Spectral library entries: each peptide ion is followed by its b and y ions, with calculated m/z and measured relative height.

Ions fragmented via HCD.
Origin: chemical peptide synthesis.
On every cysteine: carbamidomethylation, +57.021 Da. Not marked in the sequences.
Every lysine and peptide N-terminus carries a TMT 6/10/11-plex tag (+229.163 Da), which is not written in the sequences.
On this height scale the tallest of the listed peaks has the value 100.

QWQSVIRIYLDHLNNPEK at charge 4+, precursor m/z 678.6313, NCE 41
253.163 = 2 (y2(2+))
301.689 = 7 (y3(2+))
358.229 = 9 (b1)
376.276 = 33 (y1)
505.318 = 16 (y2)
544.308 = 4 (b2)
564.330 = 5 (b7(2+))
580.991 = 3 (y12(3+))
590.328 = 8 (b12(3+))
602.371 = 44 (y3)
620.872 = 3 (b8(2+))
672.367 = 3 (b3)
702.404 = 6 (b9(2+))
716.414 = 8 (y4)
758.945 = 5 (b10(2+))
816.459 = 100 (b11(2+))
830.457 = 7 (y5)
858.467 = 4 (b5)
884.988 = 9 (b12(2+))
998.552 = 3 (b14(2+))

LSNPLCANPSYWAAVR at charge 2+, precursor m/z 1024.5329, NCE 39
175.119 = 61 (y1)
274.187 = 8 (y2)
343.254 = 88 (b1)
345.224 = 11 (y3)
416.262 = 14 (y4)
430.286 = 73 (b2)
544.329 = 100 (b3)
602.341 = 13 (y5)
641.382 = 14 (b4)
754.466 = 21 (b5)
765.404 = 6 (y6)
852.436 = 4 (y7)
914.497 = 17 (b6)
949.489 = 34 (y8)
985.534 = 14 (b7)
1063.532 = 14 (y9)
1099.577 = 23 (b8)
1134.569 = 14 (y10)
1196.630 = 1 (b9)
1283.661 = 3 (b10)
1294.600 = 19 (y11)
1407.684 = 6 (y12)
1504.737 = 28 (y13)
1618.779 = 4 (y14)
1705.812 = 9 (y15)

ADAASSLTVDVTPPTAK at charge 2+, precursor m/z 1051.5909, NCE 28
301.207 = 5 (b1)
376.276 = 14 (y1)
416.234 = 22 (b2)
447.313 = 7 (y2)
487.271 = 7 (b3)
548.361 = 2 (y3)
558.308 = 10 (b4)
645.341 = 5 (b5)
645.413 = 4 (y4)
732.373 = 8 (b6)
742.466 = 100 (y5)
843.514 = 24 (y6)
845.457 = 14 (b7)
942.582 = 18 (y7)
946.504 = 12 (b8)
1045.573 = 12 (b9)
1057.609 = 17 (y8)
1156.677 = 6 (y9)
1160.600 = 21 (b10)
1257.725 = 9 (y10)
1259.668 = 15 (b11)
1360.716 = 32 (b12)
1370.809 = 3 (y11)
1457.841 = 3 (y12)
1544.873 = 2 (y13)
1615.910 = 1 (y14)
1686.948 = 2 (y15)

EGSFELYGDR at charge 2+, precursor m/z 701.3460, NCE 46
175.119 = 100 (y1)
290.146 = 5 (y2)
347.167 = 9 (y3)
359.213 = 26 (b1)
416.234 = 16 (b2)
503.266 = 57 (b3)
510.231 = 11 (y4)
623.315 = 19 (y5)
650.335 = 42 (b4)
779.377 = 55 (b5)
892.461 = 5 (b6)
899.426 = 2 (y7)
986.458 = 1 (y8)
1043.479 = 6 (y9)

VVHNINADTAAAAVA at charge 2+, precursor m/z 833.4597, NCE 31
260.160 = 3 (y3)
329.239 = 3 (b1)
428.307 = 6 (b2)
489.290 = 35 (b7(2+))
546.804 = 60 (b8(2+))
565.366 = 8 (b3)
574.320 = 2 (y7)
597.327 = 56 (b9(2+))
632.846 = 80 (b10(2+))
668.365 = 100 (b11(2+))
679.409 = 6 (b4)
703.883 = 29 (b12(2+))
792.493 = 8 (b5)
906.536 = 3 (b6)
977.573 = 2 (b7)
1092.600 = 3 (b8)
1264.685 = 1 (b10)
1335.722 = 1 (b11)